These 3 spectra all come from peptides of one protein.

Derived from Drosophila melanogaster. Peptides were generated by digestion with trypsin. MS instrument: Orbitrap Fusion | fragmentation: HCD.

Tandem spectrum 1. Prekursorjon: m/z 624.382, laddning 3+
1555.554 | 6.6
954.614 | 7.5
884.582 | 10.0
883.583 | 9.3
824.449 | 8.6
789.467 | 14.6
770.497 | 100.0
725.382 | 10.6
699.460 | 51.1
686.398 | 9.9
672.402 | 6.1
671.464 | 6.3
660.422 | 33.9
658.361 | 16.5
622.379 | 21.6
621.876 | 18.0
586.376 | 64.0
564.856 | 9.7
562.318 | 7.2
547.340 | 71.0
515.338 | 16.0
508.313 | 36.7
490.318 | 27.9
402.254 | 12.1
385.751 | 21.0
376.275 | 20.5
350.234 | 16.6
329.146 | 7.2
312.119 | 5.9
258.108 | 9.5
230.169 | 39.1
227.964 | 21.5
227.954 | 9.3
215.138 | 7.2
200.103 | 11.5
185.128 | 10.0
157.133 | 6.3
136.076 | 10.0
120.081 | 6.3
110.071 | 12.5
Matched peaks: {"376.28": "y1", "490.32": "y2", "547.34": "y3", "660.42": "y4", "789.47": "y5", "402.25": "b2", "515.34": "b3", "586.38": "b4", "699.46": "b5", "770.50": "b6", "883.58": "b7", "954.61": "b8", "671.46": "a5", "157.13": "internal AI-CO", "185.13": "internal AI", "200.10": "internal AQ", "258.11": "internal QE", "329.15": "internal AQE", "230.17": "tag ion", "884.58": "b7 iso1"}
Rank 1: (+229.16)-TAIALAIAQELGNK(+229.16)
Confidence in the match: 99%
Other possibilities: none

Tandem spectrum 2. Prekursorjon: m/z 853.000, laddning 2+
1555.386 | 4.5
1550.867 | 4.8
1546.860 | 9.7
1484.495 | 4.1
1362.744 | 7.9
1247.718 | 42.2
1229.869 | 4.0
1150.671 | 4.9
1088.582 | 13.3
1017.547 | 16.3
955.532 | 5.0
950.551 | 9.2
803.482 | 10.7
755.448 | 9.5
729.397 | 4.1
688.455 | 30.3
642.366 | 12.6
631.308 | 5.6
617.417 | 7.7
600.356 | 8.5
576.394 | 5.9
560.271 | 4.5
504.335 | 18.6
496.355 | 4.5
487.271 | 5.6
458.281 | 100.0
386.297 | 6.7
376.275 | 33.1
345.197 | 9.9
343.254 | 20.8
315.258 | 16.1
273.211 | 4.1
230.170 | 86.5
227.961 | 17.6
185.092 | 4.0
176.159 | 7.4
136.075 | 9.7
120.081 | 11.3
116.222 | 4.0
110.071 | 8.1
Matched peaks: {"376.28": "y1", "504.34": "y2", "617.42": "y3", "688.46": "y4", "803.48": "y5", "950.55": "y6", "1150.67": "y8", "1247.72": "y9", "1362.74": "y10", "343.25": "b1", "458.28": "b2", "642.37": "b4", "755.45": "b5", "1017.55": "b7", "1088.58": "b8", "315.26": "a1", "185.09": "internal PS", "560.27": "internal PSIFD", "631.31": "internal PSIFDA", "120.08": "imm(F)", "230.17": "tag ion"}
Rank 1: (+229.16)-LDPSIFDALQK(+229.16)
Confidence in the match: 99%
Other possibilities: none

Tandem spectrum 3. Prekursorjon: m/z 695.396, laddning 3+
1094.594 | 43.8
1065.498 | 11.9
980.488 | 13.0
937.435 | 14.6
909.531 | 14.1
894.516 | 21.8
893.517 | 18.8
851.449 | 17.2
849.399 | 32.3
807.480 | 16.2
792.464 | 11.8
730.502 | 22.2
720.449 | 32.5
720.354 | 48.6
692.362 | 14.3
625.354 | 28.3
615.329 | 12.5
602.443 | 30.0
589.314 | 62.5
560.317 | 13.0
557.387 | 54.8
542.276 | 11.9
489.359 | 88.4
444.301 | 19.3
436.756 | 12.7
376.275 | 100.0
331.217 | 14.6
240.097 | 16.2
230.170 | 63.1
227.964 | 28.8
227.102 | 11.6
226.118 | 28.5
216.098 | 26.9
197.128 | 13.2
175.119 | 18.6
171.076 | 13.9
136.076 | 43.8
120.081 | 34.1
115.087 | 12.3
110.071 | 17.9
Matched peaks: {"376.28": "y1", "489.36": "y2", "602.44": "y3", "730.50": "y4", "331.22": "b1", "444.30": "b2", "557.39": "b3", "720.45": "b4", "807.48": "b5", "1094.59": "b8", "136.08": "imm(Y)", "230.17": "tag ion"}
Rank 1: (+229.16)-TLLYSTADMEQIIK(+229.16)
Confidence in the match: 99%
Other possibilities: none

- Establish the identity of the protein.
  RuvB-like helicase 1 (pont, Q9VH07).

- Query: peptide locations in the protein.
  TAIALAIAQELGNK (77-90), LDPSIFDALQK (172-182), TLLYSTADMEQIIK (363-376).

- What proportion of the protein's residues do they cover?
  Sequence coverage: 39/456 residues, 9%.